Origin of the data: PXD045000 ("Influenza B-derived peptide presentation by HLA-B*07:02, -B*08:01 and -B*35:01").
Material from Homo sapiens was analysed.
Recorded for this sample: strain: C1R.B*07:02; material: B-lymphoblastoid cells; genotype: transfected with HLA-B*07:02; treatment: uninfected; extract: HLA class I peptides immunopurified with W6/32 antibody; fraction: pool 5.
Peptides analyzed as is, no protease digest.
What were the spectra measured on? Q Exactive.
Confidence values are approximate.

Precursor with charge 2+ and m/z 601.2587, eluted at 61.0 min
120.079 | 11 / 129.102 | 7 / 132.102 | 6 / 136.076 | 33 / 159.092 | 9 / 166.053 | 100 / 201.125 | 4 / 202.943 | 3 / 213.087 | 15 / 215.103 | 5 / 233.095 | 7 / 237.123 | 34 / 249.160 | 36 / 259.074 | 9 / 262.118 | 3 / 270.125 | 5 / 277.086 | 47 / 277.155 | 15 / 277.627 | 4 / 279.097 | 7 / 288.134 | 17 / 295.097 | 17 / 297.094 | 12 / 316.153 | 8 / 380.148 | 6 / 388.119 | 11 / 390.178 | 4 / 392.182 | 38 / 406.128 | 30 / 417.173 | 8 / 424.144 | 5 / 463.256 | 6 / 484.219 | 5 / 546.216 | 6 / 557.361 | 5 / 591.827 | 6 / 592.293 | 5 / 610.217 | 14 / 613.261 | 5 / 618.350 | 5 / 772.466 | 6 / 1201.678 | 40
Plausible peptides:
1. LYDVTWEEM(ox) - confident, 99%
Mods: oxidation on M9 | Elemental formula: C54H76N10O19S | Calculated mass: 1200.5009 Da | Precursor mass error: +1.6 ppm | Bonds covered: 6 of 8 | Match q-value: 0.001 | Source protein: ER membrane protein complex subunit 2 (EMC2, Q15006) | Position in protein: 7-15 | Organism: Homo sapiens | Residues the ladder does not order: L1-Y2, V4-T5
Fragment ions: Y immonium at 136.076, W immonium at 159.092, y1 at 166.053, int(VT) at 201.125, int(DV) at 215.103, a2 at 249.160, int(TW-H2O) at 270.125, y2-H2O at 277.086, b2 at 277.155, int(YD) at 279.097, int(TW) at 288.134, y2 at 295.097, int(DVT) at 316.153, b3 at 392.182, y3-H2O at 406.128, int(TWE) at 417.173, y3 at 424.144, y4-CH4SO at 546.216, b5 at 592.293, y4 at 610.217